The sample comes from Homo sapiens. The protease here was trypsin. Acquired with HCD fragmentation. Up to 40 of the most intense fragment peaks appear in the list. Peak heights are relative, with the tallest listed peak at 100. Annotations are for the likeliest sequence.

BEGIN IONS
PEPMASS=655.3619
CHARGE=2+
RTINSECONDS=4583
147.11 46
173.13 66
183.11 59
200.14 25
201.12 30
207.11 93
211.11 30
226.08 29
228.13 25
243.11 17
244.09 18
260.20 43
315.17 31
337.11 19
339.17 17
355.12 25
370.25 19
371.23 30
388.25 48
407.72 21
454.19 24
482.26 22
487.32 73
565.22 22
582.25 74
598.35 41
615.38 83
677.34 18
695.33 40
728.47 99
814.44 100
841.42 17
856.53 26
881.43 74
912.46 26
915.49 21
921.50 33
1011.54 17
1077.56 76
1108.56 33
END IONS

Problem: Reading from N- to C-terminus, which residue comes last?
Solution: It is lysine (K).

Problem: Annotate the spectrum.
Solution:
ion	m/z
y1 +K	147.11
y2 +L	260.20
y3 +Q	388.25
y4 +V	487.32
y5 +Q	615.38
y6 +L	728.47
y7 +Q	856.53
b2 +[-17.0265]-QV	211.11
b4 +EN	454.19
b5 +Q	582.25
b6 +L	695.33
y3-H2O	370.25
y3-NH3	371.23
y5-NH3	598.35
b5-NH3	565.22
a2	183.11
int QV-CO	200.14
int EN-H2O	226.08
int QV	228.13
int NQ	243.11
int EN	244.09

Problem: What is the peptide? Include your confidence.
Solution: [-17.0265]-QVENQLQVQLK
Conf.: 0.99
Not ruled out: none found

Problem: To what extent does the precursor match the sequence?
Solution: The calculated value is m/z 655.3592, and the resulting error is +4.2 ppm.

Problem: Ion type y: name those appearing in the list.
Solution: y1, y2, y3, y4, y5, y6 and y7.